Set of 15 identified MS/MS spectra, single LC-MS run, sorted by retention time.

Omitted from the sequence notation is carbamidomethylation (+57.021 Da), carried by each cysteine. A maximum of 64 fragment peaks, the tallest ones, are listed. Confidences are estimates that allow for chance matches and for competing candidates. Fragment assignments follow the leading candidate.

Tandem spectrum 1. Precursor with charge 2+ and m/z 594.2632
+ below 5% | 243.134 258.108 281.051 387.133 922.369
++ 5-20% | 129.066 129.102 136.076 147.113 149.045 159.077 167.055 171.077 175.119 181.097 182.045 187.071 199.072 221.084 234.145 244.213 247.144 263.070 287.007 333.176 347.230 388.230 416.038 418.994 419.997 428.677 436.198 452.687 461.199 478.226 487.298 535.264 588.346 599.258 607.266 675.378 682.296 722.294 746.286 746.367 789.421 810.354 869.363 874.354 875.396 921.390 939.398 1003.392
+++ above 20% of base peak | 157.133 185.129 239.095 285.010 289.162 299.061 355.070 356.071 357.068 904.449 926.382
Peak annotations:
m/z 157.133: a2
m/z 185.129: b2
m/z 289.162: y2
m/z 939.398: y7-64
m/z 810.354: y6-64
m/z 599.258: y4
m/z 682.296: y5-64
m/z 175.119: y1
m/z 535.264: y4-64
m/z 1003.392: y7
m/z 874.354: y6
m/z 436.198: y3
m/z 136.076: imm Y
What it could be:
#1 ALEQM(+15.99)YM(+15.99)NR, probability 0.99
PTMs: oxidation on M5 and oxidation on M7; Formula: C48H78N14O17S2; Measured neutral mass: 1186.512 Da

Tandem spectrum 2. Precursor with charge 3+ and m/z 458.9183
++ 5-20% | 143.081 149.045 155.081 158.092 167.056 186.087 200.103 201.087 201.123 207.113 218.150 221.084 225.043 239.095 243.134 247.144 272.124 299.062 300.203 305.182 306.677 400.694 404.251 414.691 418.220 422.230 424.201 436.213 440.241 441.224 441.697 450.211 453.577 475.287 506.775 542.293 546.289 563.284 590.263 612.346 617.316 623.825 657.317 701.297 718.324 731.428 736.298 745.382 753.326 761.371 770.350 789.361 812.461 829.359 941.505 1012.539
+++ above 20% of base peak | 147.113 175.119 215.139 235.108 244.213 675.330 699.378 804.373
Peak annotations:
m/z 147.113: y1
m/z 699.378: y7
m/z 305.182: y3
m/z 612.346: y6
m/z 506.775: y10^2+
m/z 475.287: y5
m/z 542.293: y11^2+
m/z 1012.539: y10
m/z 812.461: y8
m/z 272.124: internal AAE
m/z 201.123: y2-17
m/z 941.505: y9
m/z 745.382: b7-18
m/z 404.251: y4
m/z 218.150: y2
m/z 306.677: y6^2+
m/z 563.284: b5
m/z 623.825: y12^2+
What it could be:
#1 KYAAEISHAVSAK, probability 0.99
PTMs: none; Formula: C61H99N17O19; Measured neutral mass: 1373.733 Da

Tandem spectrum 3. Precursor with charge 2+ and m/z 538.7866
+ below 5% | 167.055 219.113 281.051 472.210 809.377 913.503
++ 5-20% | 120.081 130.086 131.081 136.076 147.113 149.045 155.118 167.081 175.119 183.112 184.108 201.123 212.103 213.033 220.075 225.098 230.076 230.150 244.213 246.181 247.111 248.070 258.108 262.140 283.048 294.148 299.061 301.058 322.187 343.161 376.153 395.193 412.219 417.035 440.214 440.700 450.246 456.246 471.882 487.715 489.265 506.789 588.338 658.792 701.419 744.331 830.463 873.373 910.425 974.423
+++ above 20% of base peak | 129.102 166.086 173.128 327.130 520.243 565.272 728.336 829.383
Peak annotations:
m/z 129.102: y1-18
m/z 830.463: y7
m/z 147.113: y1
m/z 246.181: y2
m/z 247.111: b2
m/z 588.338: y5
m/z 701.419: y6
m/z 130.086: y1-17
m/z 376.153: b3
m/z 183.112: b2-64
m/z 489.265: y4
m/z 506.789: precursor-64^2+
m/z 219.113: a2
m/z 913.503: y8-64
What it could be:
#1 VM(+15.99)EIVQDVK, probability 0.90
PTMs: oxidation on M2; Formula: C46H81N11O16S; Measured neutral mass: 1075.559 Da
Another precursor seems to contribute: SLPNDLTESHPEM(+15.99)K (3+), giving b2 201.123, y2 294.148, b4 412.219, y4 520.243, y6 744.331, y7 873.373, y8 974.423

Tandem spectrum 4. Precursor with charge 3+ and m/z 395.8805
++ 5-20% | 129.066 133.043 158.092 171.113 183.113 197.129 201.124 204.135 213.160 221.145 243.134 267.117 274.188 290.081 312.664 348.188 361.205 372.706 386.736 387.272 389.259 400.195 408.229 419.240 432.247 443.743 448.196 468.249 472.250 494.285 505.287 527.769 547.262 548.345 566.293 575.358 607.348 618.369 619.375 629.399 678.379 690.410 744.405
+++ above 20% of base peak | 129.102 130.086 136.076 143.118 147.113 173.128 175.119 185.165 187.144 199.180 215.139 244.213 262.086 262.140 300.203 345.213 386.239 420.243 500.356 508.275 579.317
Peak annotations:
m/z 129.102: y1-18
m/z 147.113: y1
m/z 130.086: y1-17
m/z 215.139: a2
m/z 262.140: y2
m/z 508.275: y4
m/z 472.250: y9^2+
m/z 372.706: y6^2+
m/z 243.134: b2
m/z 527.769: y10-18^2+
m/z 607.348: y5
m/z 408.229: y7^2+
m/z 361.205: y3
m/z 744.405: y6
m/z 443.743: y8^2+
What it could be:
#1 LEGAAHVFVDK, probability 0.99
PTMs: none; Formula: C54H84N14O16; Measured neutral mass: 1184.620 Da

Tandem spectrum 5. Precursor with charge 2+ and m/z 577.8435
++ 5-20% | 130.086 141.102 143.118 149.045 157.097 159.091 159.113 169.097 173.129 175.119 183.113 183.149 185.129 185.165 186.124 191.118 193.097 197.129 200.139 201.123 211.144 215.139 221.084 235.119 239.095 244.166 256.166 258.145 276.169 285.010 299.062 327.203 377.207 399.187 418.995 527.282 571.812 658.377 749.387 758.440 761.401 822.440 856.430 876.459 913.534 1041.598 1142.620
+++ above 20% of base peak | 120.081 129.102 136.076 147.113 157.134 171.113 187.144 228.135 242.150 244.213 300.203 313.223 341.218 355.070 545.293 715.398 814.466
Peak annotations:
m/z 129.102: y1-18
m/z 545.293: y5
m/z 242.150: b3
m/z 814.466: y8
m/z 171.113: b2
m/z 715.398: y7
m/z 147.113: y1
m/z 313.223: a4
m/z 228.135: internal GAV
m/z 341.218: b4
m/z 143.118: a2
m/z 130.086: y1-17
m/z 1041.598: y11
m/z 327.203: internal GAVV
m/z 399.187: internal PATE
m/z 527.282: y5-18
m/z 913.534: y9
m/z 377.207: y3
m/z 256.166: internal VVG
m/z 658.377: y6
m/z 258.145: y2-18
What it could be:
#1 IGAVVGIPATEK, probability 0.99
PTMs: none; Formula: C52H91N13O16; Measured neutral mass: 1153.672 Da

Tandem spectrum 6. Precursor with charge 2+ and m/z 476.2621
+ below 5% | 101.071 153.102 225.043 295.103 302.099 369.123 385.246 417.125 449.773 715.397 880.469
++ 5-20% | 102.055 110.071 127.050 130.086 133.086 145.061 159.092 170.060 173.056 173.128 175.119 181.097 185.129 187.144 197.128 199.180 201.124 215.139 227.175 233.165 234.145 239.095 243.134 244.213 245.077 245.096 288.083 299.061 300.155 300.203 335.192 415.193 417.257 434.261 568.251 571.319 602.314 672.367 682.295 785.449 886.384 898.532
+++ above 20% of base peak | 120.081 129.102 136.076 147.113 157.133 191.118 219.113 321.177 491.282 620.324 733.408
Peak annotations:
m/z 120.081: imm F
m/z 191.118: a2
m/z 733.408: y7
m/z 620.324: y6
m/z 219.113: b2
m/z 491.282: y5
m/z 129.102: y1-18
m/z 147.113: y1
m/z 321.177: y3
m/z 215.139: internal LE-28
m/z 130.086: y1-17
m/z 102.055: imm E
m/z 602.314: y6-18
m/z 243.134: internal LE
m/z 300.155: internal LEG
m/z 234.145: y2
m/z 434.261: y4
m/z 201.124: internal LS
m/z 173.128: internal LS-28
m/z 715.397: y7-18
m/z 880.469: y8
What it could be:
#1 AFLEGLSSK, probability 0.99
PTMs: none; Formula: C43H70N10O14; Measured neutral mass: 950.510 Da

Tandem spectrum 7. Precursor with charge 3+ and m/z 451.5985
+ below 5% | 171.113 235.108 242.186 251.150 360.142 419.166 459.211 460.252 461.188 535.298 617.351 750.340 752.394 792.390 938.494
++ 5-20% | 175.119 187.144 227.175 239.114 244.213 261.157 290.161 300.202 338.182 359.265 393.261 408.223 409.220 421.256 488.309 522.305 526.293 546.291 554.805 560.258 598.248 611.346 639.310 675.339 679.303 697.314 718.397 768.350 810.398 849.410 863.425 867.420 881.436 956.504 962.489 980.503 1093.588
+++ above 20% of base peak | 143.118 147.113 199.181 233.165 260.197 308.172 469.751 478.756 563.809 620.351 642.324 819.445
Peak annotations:
m/z 199.181: a2
m/z 478.756: y8^2+
m/z 147.113: y1
m/z 819.445: y7
m/z 469.751: y8-18^2+
m/z 563.809: y10^2+
m/z 260.197: y2
m/z 620.351: y11^2+
m/z 308.172: internal GIH
m/z 143.118: internal LG-28
m/z 718.397: y6
m/z 956.504: y8
m/z 554.805: y10-18^2+
m/z 227.175: b2
m/z 611.346: y11-18^2+
m/z 239.114: internal HT
m/z 359.265: y3
m/z 1093.588: b10
m/z 488.309: y4
m/z 409.220: internal GIHT
m/z 526.293: y9-18^2+
m/z 421.256: internal LGIH
m/z 171.113: internal LG
m/z 461.188: internal TTEE
m/z 938.494: y8-18
m/z 617.351: y5
m/z 535.298: y9^2+
m/z 242.186: y2-18
m/z 459.211: internal TEEV
m/z 251.150: internal IH
m/z 360.142: internal TEE
What it could be:
#1 LLGIHTTEEVLK, probability 0.99
PTMs: none; Formula: C61H105N15O19; Measured neutral mass: 1351.774 Da

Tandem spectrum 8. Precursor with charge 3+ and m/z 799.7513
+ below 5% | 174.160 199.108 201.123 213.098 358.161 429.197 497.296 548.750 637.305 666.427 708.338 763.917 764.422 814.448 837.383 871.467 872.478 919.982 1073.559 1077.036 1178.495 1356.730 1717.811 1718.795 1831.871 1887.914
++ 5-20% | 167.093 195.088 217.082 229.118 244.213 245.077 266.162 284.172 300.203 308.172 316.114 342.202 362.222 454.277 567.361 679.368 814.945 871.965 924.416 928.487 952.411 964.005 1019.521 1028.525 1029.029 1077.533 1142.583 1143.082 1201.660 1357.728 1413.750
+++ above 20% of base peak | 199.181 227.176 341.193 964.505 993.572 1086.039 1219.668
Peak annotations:
m/z 199.181: a2
m/z 1219.668: y11
m/z 1086.039: y20^2+
m/z 227.176: b2
m/z 341.193: y3
m/z 964.505: y18^2+ M+1
m/z 993.572: y9
m/z 342.202: b3
m/z 964.005: y18^2+
m/z 928.487: y17^2+
m/z 245.077: internal DE
m/z 195.088: internal GH
m/z 1077.533: y20-17^2+
m/z 1143.082: y21^2+ M+1
m/z 1029.029: b19^2+
m/z 454.277: y4
m/z 284.172: y2
m/z 1413.750: y13
m/z 316.114: internal DEA
m/z 567.361: y5
m/z 1028.525: y19^2+
m/z 871.965: y16^2+ M+1
m/z 1142.583: y21^2+
m/z 229.118: internal LD
m/z 167.093: internal GH-28
m/z 814.945: y15^2+ M+1
m/z 1201.660: y11-18
m/z 1357.728: y12 M+1
m/z 217.082: internal DE-28
m/z 1019.521: y19-18^2+
m/z 308.172: internal LGH
m/z 266.162: y2-18
m/z 764.422: y14^2+ M+1
m/z 1077.036: y20-18^2+
m/z 429.197: internal LDEA
m/z 358.161: internal LDE
m/z 666.427: y6
m/z 814.448: y15^2+
m/z 1356.730: y12
m/z 763.917: y14^2+
m/z 201.123: internal LD-28
m/z 871.467: y16^2+
m/z 199.108: internal PT
m/z 919.982: y17-17^2+
What it could be:
#1 LLDEANNTLGHPEPTEVLIGHK, probability 0.99
PTMs: none; Formula: C105H169N29O35; Measured neutral mass: 2396.232 Da

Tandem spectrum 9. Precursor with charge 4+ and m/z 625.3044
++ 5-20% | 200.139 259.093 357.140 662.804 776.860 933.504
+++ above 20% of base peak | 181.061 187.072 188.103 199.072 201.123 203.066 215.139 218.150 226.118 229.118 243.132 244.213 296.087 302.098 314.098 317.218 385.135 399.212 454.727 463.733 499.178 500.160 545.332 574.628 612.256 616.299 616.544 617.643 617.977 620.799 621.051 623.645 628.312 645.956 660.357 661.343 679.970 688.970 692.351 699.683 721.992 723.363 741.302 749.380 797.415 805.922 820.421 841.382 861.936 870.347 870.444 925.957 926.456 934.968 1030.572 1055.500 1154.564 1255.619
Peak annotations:
m/z 621.051: precursor-17^4+
m/z 201.123: y2-17
m/z 218.150: y2
m/z 620.799: precursor-18^4+
m/z 314.098: b3-17
m/z 661.343: y17^3+
m/z 499.178: b5-18
m/z 926.456: y8
m/z 749.380: y13^2+
m/z 870.444: y15^2+
m/z 660.357: y6
m/z 934.968: y16^2+
m/z 805.922: y14^2+
m/z 699.683: y18^3+
m/z 302.098: internal DAD
m/z 399.212: y7^2+
m/z 628.312: y11^2+
m/z 741.302: b7-18
m/z 623.645: y16^3+
m/z 1055.500: y9
m/z 199.072: b2-17
m/z 317.218: y3
m/z 797.415: y7
m/z 229.118: internal DL
m/z 1255.619: y11
m/z 500.160: b5-17
m/z 612.256: b6-18
m/z 385.135: b4-17
m/z 870.347: b8-18
m/z 187.072: internal DA
m/z 215.139: internal LE-28
m/z 454.727: y8-18^2+
m/z 861.936: y15-17^2+
m/z 723.363: y19^3+
m/z 243.132: internal LE
m/z 1154.564: y10
m/z 925.957: y16-18^2+
m/z 188.103: a2
m/z 203.066: internal SD
m/z 545.332: y5
m/z 463.733: y8^2+
m/z 200.139: y2-18
m/z 259.093: internal EE
What it could be:
#1 QSDADLEELNKTVEEHDEVVAK, probability 0.99
PTMs: none; Formula: C104H168N28O43; Measured neutral mass: 2497.188 Da

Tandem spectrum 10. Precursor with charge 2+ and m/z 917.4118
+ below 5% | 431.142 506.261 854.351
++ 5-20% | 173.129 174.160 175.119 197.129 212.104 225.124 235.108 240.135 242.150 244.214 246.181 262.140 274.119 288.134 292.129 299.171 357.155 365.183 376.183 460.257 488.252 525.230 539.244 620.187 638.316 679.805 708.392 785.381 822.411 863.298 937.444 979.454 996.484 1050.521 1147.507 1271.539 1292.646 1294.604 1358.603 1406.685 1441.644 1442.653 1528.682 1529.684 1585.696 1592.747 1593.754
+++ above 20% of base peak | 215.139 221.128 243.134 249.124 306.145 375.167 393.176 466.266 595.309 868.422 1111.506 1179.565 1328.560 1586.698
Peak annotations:
m/z 1328.560: y11
m/z 221.128: a2
m/z 249.124: b2
m/z 375.167: b4-18
m/z 466.266: y4
m/z 215.139: internal IE-28
m/z 595.309: y5
m/z 393.176: b4
m/z 306.145: b3
m/z 243.134: internal IE
m/z 868.422: y7
m/z 1586.698: y14 M+1
m/z 1111.506: y9
m/z 1585.696: y14
m/z 1271.539: y10
m/z 1442.653: y12 M+1
m/z 996.484: y8
m/z 246.181: y2
m/z 708.392: y6
m/z 1441.644: y12
m/z 225.124: internal IE-18
m/z 1529.684: y13 M+1
m/z 979.454: y8-17
m/z 488.252: b5-18
m/z 288.134: b3-18
m/z 274.119: internal FGS-18
m/z 292.129: internal FGS
m/z 365.183: a4
m/z 1528.682: y13
m/z 506.261: b5
What it could be:
#1 TFGSIGCDQCIEGYVK, probability 0.99
PTMs: only the fixed ones; Formula: C78H120N20O27S2; Measured neutral mass: 1832.809 Da

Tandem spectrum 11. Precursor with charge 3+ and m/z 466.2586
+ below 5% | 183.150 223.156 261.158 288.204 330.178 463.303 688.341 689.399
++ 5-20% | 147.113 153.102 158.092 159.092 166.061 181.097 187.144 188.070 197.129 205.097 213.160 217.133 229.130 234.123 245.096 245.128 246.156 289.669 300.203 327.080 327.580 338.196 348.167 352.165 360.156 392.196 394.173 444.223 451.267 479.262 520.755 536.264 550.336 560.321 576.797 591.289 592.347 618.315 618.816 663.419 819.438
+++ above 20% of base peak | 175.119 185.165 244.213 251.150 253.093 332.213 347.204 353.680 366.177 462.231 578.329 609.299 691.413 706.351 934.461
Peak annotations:
m/z 462.231: y4
m/z 609.299: y5
m/z 347.204: y3
m/z 578.329: b5
m/z 691.413: b6
m/z 706.351: y6
m/z 366.177: internal LHD
m/z 185.165: a2
m/z 175.119: y1
m/z 253.093: internal HD
m/z 934.461: y8
m/z 353.680: y6^2+
m/z 251.150: internal LH
m/z 536.264: y9^2+
m/z 479.262: internal LHDL
m/z 663.419: a6
m/z 213.160: b2
m/z 217.133: internal PF-28
m/z 246.156: y2
m/z 819.438: y7
m/z 289.669: b5^2+
m/z 229.130: y2-17
m/z 158.092: y1-17
m/z 444.223: y4-18
m/z 591.289: y5-18
m/z 550.336: a5
m/z 360.156: internal PFD
m/z 245.128: internal PF
m/z 560.321: b5-18
m/z 223.156: internal LH-28
m/z 688.341: y6-18
m/z 463.303: b4
m/z 330.178: y3-17
What it could be:
#1 LVLHDLPFDTAR, probability 0.99
PTMs: none; Formula: C64H101N17O18; Measured neutral mass: 1395.754 Da

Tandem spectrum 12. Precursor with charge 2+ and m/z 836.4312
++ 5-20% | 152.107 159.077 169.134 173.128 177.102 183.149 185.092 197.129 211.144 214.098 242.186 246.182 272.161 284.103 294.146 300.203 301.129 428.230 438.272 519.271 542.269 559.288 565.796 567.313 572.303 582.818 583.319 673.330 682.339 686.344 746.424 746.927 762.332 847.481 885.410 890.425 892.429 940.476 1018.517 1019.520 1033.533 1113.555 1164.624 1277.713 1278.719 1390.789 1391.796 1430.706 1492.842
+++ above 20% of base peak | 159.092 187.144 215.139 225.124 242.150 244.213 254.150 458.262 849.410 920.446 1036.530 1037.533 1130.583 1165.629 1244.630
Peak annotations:
m/z 1130.583: y10
m/z 242.150: b2
m/z 920.446: y8
m/z 849.410: y7
m/z 159.092: imm W
m/z 1244.630: y11
m/z 458.262: y4
m/z 225.124: b2-17
m/z 1430.706: y12
m/z 686.344: y6
m/z 246.182: y2
m/z 1033.533: y9
m/z 572.303: y5
m/z 565.796: y10^2+
m/z 428.230: b3
m/z 673.330: internal PIAYNN
m/z 542.269: b4
m/z 559.288: internal PIAYN
m/z 1113.555: y10-17
What it could be:
#1 LQWNPIAYNNPDVK, probability 0.99
PTMs: none; Formula: C77H114N20O22; Measured neutral mass: 1670.848 Da

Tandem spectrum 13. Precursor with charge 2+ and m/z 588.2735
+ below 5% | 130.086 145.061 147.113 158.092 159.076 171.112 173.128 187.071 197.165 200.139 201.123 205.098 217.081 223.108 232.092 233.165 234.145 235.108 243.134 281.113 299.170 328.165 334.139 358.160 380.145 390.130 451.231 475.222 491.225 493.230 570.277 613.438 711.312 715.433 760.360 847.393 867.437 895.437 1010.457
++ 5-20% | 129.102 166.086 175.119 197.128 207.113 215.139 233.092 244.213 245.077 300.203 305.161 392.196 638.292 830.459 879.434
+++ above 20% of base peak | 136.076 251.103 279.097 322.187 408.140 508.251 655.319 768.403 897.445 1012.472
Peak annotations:
m/z 136.076: imm Y
m/z 655.319: y5
m/z 279.097: b2
m/z 897.445: y7
m/z 508.251: y4
m/z 1012.472: y8
m/z 768.403: y6
m/z 408.140: b3
m/z 251.103: a2
m/z 322.187: y2
m/z 245.077: internal DE
m/z 175.119: y1
m/z 305.161: y2-17
m/z 215.139: internal EI-28
m/z 638.292: y5-17
m/z 879.434: y7-18
m/z 158.092: y1-17
m/z 380.145: a3
m/z 243.134: internal EI
m/z 334.139: internal FGE
m/z 358.160: internal DEI
m/z 187.071: internal GE
m/z 390.130: b3-18
m/z 451.231: y3
m/z 491.225: y4-17
m/z 159.076: internal GE-28
m/z 205.098: internal FG
m/z 217.081: internal DE-28
m/z 328.165: y5^2+
What it could be:
#1 YDEIFGEFR, probability 0.99
PTMs: none; Formula: C55H74N12O17; Measured neutral mass: 1174.532 Da

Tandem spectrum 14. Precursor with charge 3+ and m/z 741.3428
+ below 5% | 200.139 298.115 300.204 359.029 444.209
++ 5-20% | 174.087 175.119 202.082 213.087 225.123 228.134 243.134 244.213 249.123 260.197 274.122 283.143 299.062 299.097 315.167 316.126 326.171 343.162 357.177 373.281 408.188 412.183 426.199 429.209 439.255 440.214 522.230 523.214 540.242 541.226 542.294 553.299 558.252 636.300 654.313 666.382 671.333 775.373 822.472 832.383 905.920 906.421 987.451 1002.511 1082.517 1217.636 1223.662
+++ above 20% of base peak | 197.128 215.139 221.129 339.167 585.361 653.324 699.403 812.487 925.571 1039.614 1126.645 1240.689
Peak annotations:
m/z 221.129: a2
m/z 249.123: b2
m/z 987.451: y16^2+
m/z 832.383: y14^2+
m/z 906.421: y15^2+ M+1
m/z 1002.511: y8
m/z 905.920: y15^2+
m/z 175.119: y1
m/z 412.183: b3
m/z 1217.636: y10
What it could be:
#1 TFYFDSDESKDDLIELER, probability 0.90
PTMs: none; Formula: C98H144N22O37; Measured neutral mass: 2221.007 Da
Another precursor seems to contribute: ELNSNILNPDLLK (2+), giving b2 243.134, y2 260.197, b3 357.177, y3 373.281, b4 444.209, b5 558.252, y5 585.361, b6 671.333, y6 699.403, y7 812.487, y8 925.571, y9 1039.614, y10 1126.645, y11 1240.689

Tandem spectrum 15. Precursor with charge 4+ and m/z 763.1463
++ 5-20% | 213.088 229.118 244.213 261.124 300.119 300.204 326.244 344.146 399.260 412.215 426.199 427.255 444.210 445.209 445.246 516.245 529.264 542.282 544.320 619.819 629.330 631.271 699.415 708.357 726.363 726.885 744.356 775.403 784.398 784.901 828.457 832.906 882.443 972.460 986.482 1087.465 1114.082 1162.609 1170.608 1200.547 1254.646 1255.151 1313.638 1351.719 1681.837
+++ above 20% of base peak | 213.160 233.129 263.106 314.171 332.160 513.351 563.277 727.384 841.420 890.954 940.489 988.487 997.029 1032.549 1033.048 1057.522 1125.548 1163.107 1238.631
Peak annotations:
m/z 890.954: y15^2+
m/z 940.489: y16^2+
m/z 841.420: y14^2+
m/z 1125.548: y9
m/z 314.171: b3
m/z 1033.048: y18^2+ M+1
m/z 1163.107: y20^2+ M+1
m/z 988.487: y8
m/z 1238.631: y10
m/z 332.160: internal PYA
m/z 997.029: y17^2+
m/z 1032.549: y18^2+
m/z 513.351: y4
m/z 1057.522: b10
m/z 213.160: internal LV
m/z 563.277: y9^2+
m/z 727.384: y12^2+ M+1
m/z 233.129: internal PY-28
m/z 1162.609: y20^2+
m/z 775.403: y20^3+
m/z 542.282: b5
m/z 726.885: y12^2+
m/z 619.819: y10^2+
m/z 261.124: internal PY
m/z 699.415: y6
m/z 344.146: internal DID
m/z 1255.151: y22^2+ M+1
m/z 708.357: b7-18
m/z 726.363: b7
m/z 229.118: internal DI
m/z 1170.608: b11
m/z 445.246: internal PYAL
m/z 784.901: y13^2+ M+1
m/z 986.482: b9
m/z 300.119: internal DPS
m/z 784.398: y13^2+
m/z 629.330: internal PSPYAL
m/z 828.457: y7
m/z 1114.082: y19^2+
m/z 832.906: y14-17^2+
m/z 516.245: internal PSPYA
m/z 882.443: y15-17^2+
m/z 399.260: a4
m/z 213.088: internal DP
m/z 427.255: b4
m/z 445.209: internal PSPY
m/z 1254.646: y22^2+
m/z 444.210: internal NDTI
m/z 1681.837: y14
m/z 1351.719: y11
What it could be:
#1 VVDIDPSPYALVVNDTIIHCEGEPIKR, probability 0.99
PTMs: only the fixed ones; Formula: C135H217N35O43S; Measured neutral mass: 3048.556 Da

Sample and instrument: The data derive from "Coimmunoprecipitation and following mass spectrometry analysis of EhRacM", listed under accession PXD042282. In terms of species, the sample is from Entamoeba histolytica HM-1:IMSS. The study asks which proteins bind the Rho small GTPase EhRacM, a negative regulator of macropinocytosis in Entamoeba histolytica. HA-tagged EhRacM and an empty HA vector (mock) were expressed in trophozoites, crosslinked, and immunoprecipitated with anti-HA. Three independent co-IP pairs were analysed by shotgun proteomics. Experimental condition: strain: HM-1:IMSS; material: trophozoites; genotype: HA-EhRacM overexpression; treatment: DSP crosslinking; medium: BIS medium; extract: anti-HA co-immunoprecipitation eluate. The peptides result from digestion with trypsin. The data come from Orbitrap Fusion Lumos.